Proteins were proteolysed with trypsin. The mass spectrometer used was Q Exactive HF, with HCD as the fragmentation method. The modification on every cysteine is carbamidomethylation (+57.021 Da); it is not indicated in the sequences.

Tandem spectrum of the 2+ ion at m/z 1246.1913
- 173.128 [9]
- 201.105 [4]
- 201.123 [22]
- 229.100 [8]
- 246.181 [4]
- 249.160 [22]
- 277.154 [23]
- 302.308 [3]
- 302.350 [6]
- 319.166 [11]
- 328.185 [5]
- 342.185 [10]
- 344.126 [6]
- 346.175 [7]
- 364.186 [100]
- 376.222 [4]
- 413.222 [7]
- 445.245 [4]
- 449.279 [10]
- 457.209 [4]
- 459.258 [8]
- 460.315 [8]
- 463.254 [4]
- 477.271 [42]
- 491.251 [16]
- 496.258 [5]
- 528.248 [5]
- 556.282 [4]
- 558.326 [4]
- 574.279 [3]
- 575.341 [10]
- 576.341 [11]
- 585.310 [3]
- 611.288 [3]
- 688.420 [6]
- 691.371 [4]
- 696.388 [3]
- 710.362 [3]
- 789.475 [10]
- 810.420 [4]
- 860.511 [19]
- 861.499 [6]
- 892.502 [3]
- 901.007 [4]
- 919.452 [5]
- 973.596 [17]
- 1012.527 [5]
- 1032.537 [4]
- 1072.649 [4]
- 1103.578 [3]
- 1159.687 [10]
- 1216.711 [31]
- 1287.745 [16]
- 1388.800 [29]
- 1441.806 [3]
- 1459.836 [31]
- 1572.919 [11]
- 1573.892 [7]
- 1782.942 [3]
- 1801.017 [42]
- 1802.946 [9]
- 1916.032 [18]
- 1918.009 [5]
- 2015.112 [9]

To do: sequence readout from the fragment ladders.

The precursor ion at m/z 1246.1913 carries charge 2+, so its neutral mass is 2490.368 Da.

y ladder, read from the C-terminal end, beginning with water plus a proton (19.018):
y2 246.181: +227.163 = a gap, perhaps K + V
y4 460.315: +214.134 = a gap, perhaps L/I + T
y5 575.341: +115.026 = D
y6 688.420: +113.079 = L/I
y7 789.475: +101.055 = T
y8 860.511: +71.036 = A
y9 973.596: +113.085 = L/I
y10 1072.649: +99.053 = V
y11 1159.687: +87.038 = S
y12 1216.711: +57.024 = G
y13 1287.745: +71.034 = A
y14 1388.800: +101.055 = T
y15 1459.836: +71.036 = A
y16 1572.919: +113.083 = L/I
y18 1801.017: +228.098 = a gap, perhaps D + L/I, or E + V, or M + P, or N + N
y19 1916.032: +115.015 = D
y20 2015.112: +99.080 = V
MH+ minus the last y ion: 476.26 = residues not identified by this step

b ladder as read from the N-terminus, with a proton (1.007) as the base:
b2 201.123: +200.116 = a gap, perhaps L/I + S, or T + V
b3 364.186: +163.063 = Y
b4 477.271: +113.085 = L/I
b5 576.341: +99.070 = V
b6 691.371: +115.030 = D
b8 919.452: +228.081 = a gap, perhaps M + P, or N + N
b9 1032.537: +113.085 = L/I
b10 1103.578: +71.041 = A

Combined: (200.116 Da)YLVD(228.081 Da)LATAGSVLATLD(214.134 Da)(227.163 Da). These steps give only the mass of each gap. I and L are not distinguished.

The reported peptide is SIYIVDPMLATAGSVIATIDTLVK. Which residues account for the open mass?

- SI: calculated 200.116, observed 200.116
- PM: calculated 228.093, observed 228.081
- TL: calculated 214.132, observed 214.134
- VK: calculated 227.163, observed 227.163
Its calculated mass is 2490.366 Da, and the precursor gives 2490.368.

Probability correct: 0.99
Fragment assignments: 246.181 y2; 460.315 y4; 575.341 y5; 688.420 y6; 789.475 y7; 860.511 y8; 973.596 y9; 1072.649 y10; 1159.687 y11; 1216.711 y12; 1287.745 y13; 1388.800 y14; 1459.836 y15; 1572.919 y16; 1801.017 y18; 901.007 y18(2+); 1916.032 y19; 2015.112 y20; 201.123 b2; 364.186 b3; 477.271 b4; 576.341 b5; 691.371 b6; 919.452 b8; 1032.537 b9; 1103.578 b10; 1441.806 y15-H2O; 892.502 y18-NH3(2+); 346.175 b3-H2O; 459.258 b4-H2O; 558.326 b5-H2O; 173.128 a2; 449.279 a4; 201.105 PM-CO internal; 229.100 PM internal; 249.160 IY-CO internal; 277.154 IY internal; 328.185 IVD internal; 342.185 PML internal; 344.126 DPM internal; 376.222 YIV internal; 413.222 PMLA internal; 457.209 DPML internal; 491.251 YIVD internal; 585.310 PMLATA internal